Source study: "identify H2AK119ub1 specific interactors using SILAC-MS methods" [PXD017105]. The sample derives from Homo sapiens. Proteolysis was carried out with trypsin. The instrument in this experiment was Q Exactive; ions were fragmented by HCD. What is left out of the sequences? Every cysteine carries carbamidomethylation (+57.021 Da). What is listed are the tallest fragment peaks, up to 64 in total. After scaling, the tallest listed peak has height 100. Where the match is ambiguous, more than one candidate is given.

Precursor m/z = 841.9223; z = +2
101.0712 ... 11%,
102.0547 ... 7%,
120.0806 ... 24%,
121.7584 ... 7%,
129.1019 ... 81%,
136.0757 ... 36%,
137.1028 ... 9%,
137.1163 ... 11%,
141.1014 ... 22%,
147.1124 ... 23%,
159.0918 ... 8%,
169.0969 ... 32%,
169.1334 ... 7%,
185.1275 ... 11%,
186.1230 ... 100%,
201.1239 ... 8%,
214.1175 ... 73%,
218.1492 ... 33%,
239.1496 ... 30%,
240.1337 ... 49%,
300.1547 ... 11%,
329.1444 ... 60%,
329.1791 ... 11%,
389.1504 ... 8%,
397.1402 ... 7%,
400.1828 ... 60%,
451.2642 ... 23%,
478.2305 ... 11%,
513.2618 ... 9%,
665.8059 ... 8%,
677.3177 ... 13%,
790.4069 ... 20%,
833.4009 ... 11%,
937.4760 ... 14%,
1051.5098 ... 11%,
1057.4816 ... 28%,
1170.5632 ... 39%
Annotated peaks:
* 451.26 = y3+
* 1057.48 = y8+
* 1170.56 = y9+
* 214.12 = b2+
* 329.14 = b3+
* 400.18 = b4+
* 513.26 = b5+
* 137.12 = y1-H2O+
* 186.12 = a2+
* 833.40 = precursor-NH3++
* 185.13 = int AI
* 300.15 = int DAI
* 102.05 = imm(E)
* 136.08 = imm(Y)
Top hit: NVDAILEEYANCK(+8)K(+8)
How sure: 80%
Alternative assignments: another sequence or form 20%